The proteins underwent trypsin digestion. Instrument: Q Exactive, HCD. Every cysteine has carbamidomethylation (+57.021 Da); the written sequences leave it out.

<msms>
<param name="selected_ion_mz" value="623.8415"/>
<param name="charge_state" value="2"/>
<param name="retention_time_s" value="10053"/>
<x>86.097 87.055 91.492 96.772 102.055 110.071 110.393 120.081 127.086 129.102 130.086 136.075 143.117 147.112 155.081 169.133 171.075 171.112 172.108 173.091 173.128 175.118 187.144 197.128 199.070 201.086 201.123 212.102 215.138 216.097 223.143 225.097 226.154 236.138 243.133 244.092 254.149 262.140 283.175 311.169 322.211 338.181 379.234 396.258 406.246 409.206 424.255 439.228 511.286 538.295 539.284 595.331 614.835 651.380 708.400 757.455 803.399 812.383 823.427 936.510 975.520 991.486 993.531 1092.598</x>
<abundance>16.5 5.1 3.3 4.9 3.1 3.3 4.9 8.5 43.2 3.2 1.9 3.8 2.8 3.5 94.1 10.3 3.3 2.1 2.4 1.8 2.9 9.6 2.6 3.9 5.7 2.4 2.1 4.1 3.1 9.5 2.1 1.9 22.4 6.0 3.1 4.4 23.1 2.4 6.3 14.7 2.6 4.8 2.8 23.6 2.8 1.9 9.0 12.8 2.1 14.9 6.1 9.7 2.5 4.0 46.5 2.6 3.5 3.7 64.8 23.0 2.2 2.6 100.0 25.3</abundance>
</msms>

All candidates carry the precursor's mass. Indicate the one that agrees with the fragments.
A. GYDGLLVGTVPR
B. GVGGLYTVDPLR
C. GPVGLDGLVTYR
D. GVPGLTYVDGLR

C = GPVGLDGLVTYR.

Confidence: very high, 99%
Peak assignments: y1 175.118, y2 338.181, y3 439.228, y4 538.295, y5 651.380, y6 708.400, y7 823.427, y8 936.510, y9 993.531, y10 1092.598, y11++ 595.331, b2 155.081, b3 254.149, b4 311.169, b5 424.255, b6 539.284, y9-H2O 975.520, b3-H2O 236.138, b5-H2O 406.246, a2 127.086, a3 226.154, a4 283.175, a5 396.258, a6 511.286, p-H2O++ 614.835, internal GL-CO 143.117, internal PV-CO 169.133, internal GL 171.112, internal VT-CO 173.128, internal PV 197.128, internal VT 201.123, imm L/I 86.097, imm Y 136.075